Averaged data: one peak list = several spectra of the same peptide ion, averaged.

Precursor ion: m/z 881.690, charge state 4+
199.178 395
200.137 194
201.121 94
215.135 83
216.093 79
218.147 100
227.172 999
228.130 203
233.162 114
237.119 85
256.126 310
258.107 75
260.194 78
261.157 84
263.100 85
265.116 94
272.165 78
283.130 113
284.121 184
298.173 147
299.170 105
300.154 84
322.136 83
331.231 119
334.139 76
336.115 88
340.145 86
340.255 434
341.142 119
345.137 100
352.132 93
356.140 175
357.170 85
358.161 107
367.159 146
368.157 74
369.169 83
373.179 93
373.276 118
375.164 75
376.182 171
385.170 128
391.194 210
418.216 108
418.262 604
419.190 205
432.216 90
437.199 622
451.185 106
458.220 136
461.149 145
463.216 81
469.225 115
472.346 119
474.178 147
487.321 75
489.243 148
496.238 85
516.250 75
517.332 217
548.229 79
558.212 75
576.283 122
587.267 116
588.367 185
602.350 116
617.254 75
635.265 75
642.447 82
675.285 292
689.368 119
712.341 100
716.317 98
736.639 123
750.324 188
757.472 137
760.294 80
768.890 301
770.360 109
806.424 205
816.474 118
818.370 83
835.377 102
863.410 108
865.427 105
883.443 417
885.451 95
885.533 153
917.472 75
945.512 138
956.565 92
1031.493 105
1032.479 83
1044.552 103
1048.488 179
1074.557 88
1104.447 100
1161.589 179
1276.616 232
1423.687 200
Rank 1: NLYGDIGPDQVC(cam)TQEHQDLALEAAQDGIVLLK, very likely, 90%
Modified residues: carbamidomethylation on C12
Formula: C152H243N41O53S
Matched intensity: 11%
Bond coverage: 9 of 31
Explained peaks:
y2	260.194
y3	373.276
y4	472.346
y6	642.447
y7	757.472
y8	885.533
y9	956.565
b2	228.130
b3	391.194
b3-H2O	373.179
b7-NH3	716.317
a2	200.137

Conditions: Species: Zea mays. The fragments were produced by CID.